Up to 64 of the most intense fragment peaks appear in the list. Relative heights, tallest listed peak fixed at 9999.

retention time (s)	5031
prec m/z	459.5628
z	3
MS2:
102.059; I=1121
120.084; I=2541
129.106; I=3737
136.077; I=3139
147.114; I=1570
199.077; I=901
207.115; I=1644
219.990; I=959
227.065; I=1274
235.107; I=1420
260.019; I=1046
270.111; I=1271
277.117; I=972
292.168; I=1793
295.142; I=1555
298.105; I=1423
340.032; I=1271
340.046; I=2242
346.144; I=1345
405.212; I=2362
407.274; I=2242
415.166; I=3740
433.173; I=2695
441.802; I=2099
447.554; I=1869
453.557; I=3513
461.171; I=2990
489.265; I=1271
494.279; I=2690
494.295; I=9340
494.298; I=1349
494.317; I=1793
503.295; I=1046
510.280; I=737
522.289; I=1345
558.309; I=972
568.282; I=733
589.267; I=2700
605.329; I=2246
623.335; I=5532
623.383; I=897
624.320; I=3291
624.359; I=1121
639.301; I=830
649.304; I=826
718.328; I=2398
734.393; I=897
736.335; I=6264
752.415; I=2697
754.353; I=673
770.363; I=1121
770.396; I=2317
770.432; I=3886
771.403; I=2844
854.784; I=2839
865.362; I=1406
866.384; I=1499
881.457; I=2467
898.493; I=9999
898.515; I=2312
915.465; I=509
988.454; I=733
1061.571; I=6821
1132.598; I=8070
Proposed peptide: EDAYKFESFIK [secure]
Modified residues: none; Calculated monoisotopic mass: 1375.6660 Da; Explained intensity: 51%; Bonds covered: 8 of 10; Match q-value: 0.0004; Observed mass: 1375.667 Da
Matched peaks: 147.114 [y1], 494.298 [y4], 623.335 [y5], 770.396 [y6], 898.493 [y7], 1061.571 [y8], 1132.598 [y9], 624.320 [y10²⁺], 754.353 [b6], 605.329 [y5-H2O], 522.289 [y8-H2O²⁺], 227.065 [b2-H2O], 298.105 [b3-H2O], 461.171 [b4-H2O], 589.267 [b5-H2O], 736.335 [b6-H2O], 865.362 [b7-H2O], 453.557 [parent-H2O³⁺], 207.115 [internal AY-CO], 235.107 [internal AY], 277.117 [internal FE], 292.168 [internal YK], 405.212 [internal KFE], 120.084 [imm. F], 136.077 [imm. Y]

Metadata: Biological source: Fasciola hepatica. The study characterises the protein cargo of extracellular vesicles released in vitro by adult Fasciola hepatica and isolated by a gravity flow dialysis method, comparing it with vesicles from differential centrifugation, and tests their immunomodulatory effects on murine dendritic cells. The deposited data are a shotgun proteomics identification of the gravity-flow vesicles. Conditions of this sample: material: extracellular vesicles from excretory-secretory products; time: adult stage, 5 h culture; extract: gravity flow dialysis isolation. Digest: trypsin.